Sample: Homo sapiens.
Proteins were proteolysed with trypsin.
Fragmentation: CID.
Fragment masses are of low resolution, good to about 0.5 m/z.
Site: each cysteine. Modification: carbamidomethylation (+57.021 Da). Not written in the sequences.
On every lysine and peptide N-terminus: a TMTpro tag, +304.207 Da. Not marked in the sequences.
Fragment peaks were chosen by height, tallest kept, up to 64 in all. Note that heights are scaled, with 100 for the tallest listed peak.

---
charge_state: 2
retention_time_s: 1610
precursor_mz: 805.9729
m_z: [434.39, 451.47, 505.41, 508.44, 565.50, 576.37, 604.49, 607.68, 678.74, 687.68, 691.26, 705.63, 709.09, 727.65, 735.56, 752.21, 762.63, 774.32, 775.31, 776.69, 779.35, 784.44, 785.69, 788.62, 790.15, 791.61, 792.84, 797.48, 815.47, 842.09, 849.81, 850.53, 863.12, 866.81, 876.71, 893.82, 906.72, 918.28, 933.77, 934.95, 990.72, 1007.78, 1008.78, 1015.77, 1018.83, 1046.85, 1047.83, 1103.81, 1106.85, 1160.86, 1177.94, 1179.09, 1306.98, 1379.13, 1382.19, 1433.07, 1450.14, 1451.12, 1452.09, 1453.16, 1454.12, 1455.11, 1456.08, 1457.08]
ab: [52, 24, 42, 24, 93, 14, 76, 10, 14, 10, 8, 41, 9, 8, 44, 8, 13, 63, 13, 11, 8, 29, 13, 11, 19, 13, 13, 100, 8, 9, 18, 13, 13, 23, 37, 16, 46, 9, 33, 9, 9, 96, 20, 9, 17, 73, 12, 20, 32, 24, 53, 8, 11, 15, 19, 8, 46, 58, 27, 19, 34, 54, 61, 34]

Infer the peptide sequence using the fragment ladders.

Converting the precursor at m/z 805.9729 (2+) to neutral mass gives 1609.931 Da.

y series (read from the C-terminus; start 19.018, water plus a proton):
y1 451.47: +432.45 = K(+304.21)
y2 508.44: +56.97 = G
y3 565.50: +57.06 = G
y4 678.74: +113.24 = L/I
y5 735.56: +56.82 = G
y6 849.81: +114.25 = N
y7 906.72: +56.91 = G
y8 1007.78: +101.06 = T
y9 1106.85: +99.07 = V
y10 1177.94: +71.09 = A
MH+ - last y ion: 433.00 = E with the terminal +304.21

From a start of one proton (1.007), the b ions read from the N-terminal end:
b1 434.39: +433.38 = E with the terminal +304.21
b2 505.41: +71.02 = A
b3 604.49: +99.08 = V
b4 705.63: +101.14 = T
b5 762.63: +57.00 = G
b6 876.71: +114.08 = N
b7 933.77: +57.06 = G
b8 1046.85: +113.08 = L/I
b9 1103.81: +56.96 = G
b10 1160.86: +57.05 = G
Delta (MH+ - H2O - last b): 432.07 = K(+304.21)

Matched peptide: EAVTGNGIGGK. Calculated mass: 1609.928 Da. The masses do not tell L from I, so that choice is not read from the ladders.

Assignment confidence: 99%
Explained peaks:
y(8): 1007.78
y(3): 565.50
b(3): 604.49
b(8): 1046.85
y(10): 1177.94
b(1): 434.39
y(7): 906.72
y(5): 735.56
b(2): 505.41
b(4): 705.63
b(6): 876.71
b(7): 933.77
y(9): 1106.85
y(2): 508.44
b(10): 1160.86
y(1): 451.47
b(9): 1103.81
y(8) M+1: 1008.78
y(6): 849.81
a(3): 576.37
y(4): 678.74
b(5): 762.63
b(8) M+1: 1047.83
b(4)-H2O: 687.68
y(8)-NH3: 990.72
b(7) M+1: 934.95
y(10) M+1: 1179.09